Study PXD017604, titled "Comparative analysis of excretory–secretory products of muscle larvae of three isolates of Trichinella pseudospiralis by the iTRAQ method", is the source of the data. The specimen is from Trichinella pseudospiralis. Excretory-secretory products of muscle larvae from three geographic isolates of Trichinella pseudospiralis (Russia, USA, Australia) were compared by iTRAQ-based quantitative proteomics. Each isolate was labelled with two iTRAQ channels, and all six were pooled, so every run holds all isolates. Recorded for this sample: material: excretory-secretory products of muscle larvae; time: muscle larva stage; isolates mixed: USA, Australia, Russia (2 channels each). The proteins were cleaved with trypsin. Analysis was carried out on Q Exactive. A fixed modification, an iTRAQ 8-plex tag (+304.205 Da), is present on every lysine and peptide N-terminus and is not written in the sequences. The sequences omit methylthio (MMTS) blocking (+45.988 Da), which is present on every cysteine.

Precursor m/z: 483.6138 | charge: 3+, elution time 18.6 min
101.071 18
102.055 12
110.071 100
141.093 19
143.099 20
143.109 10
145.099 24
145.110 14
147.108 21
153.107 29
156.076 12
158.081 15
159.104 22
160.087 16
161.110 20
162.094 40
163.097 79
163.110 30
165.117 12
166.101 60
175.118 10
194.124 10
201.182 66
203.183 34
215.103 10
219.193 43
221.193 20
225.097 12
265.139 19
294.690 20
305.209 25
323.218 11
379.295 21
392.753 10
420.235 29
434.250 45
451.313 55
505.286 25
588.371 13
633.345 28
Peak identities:
* 451.31 = y1
* 588.37 = y2
* 294.69 = y2++
* 434.25 = b1
* 505.29 = b2
* 633.35 = b3
* 101.07 = Imm-Q
* 102.06 = Imm-E
* 110.07 = Imm-H
* 305.21 = intact tag
Proposed sequence: EAQLN[+0.9840]HK, 90%
Modified residues: deamidation on N5
Error: -3.4 ppm
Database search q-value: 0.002
Precursor neutral mass: 1447.820 Da
Stretches of unproven order: L4-N5